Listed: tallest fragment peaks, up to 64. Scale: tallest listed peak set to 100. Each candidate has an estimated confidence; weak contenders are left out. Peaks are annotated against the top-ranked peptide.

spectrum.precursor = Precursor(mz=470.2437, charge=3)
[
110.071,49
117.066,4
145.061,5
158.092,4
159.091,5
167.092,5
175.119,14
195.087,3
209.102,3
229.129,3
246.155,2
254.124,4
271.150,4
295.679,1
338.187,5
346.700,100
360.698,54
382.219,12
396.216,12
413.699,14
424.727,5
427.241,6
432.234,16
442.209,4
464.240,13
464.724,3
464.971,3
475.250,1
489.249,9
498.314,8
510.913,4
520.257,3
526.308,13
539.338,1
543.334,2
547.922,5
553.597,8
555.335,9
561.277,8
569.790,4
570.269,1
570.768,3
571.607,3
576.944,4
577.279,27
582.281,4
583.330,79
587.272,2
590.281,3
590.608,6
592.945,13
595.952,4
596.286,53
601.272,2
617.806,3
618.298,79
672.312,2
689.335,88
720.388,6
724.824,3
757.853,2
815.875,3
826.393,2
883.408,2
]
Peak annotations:
175.12	y1 +R
246.16	y2 +A
432.23	y3 +W
561.28	y4 +E
618.30	y5 +G
689.34	y6 +A
826.39	y7 +H
413.70	y7^2+
883.41	y8 +G
442.21	y8^2+
520.26	y10^2+ +GV
569.79	y11^2+ +V
271.15	b2 +(carb)-AR
427.24	b4 +VG
526.31	b5 +V
583.33	b6 +G
720.39	b7 +H
360.70	b7^2+
396.22	b8^2+ +A
424.73	b9^2+ +G
489.25	b10^2+ +E
617.81	b12^2+ +WA
158.09	y1-NH3
229.13	y2-NH3
601.27	y5-NH3
672.31	y6-NH3
254.12	b2-NH3
498.31	a5
555.34	a6
464.24	parent-H2O^3+
167.09	int(GH-CO)
195.09	int(GH)
209.10	int(HA)
110.07	imm H
159.09	imm W
Match: (carb)-ARVGVGHAGEWAR 99%
Modified residues: carbamylation on the N-terminus | Chemical formula: C60H93N23O17 | Calculated monoisotopic mass: 1407.7120 Da | Error: -1.9 ppm | Matched intensity: 65% | Backbone bonds with an ion: 11 of 12

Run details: Derived from Homo sapiens. MS2 fragmentation method: HCD.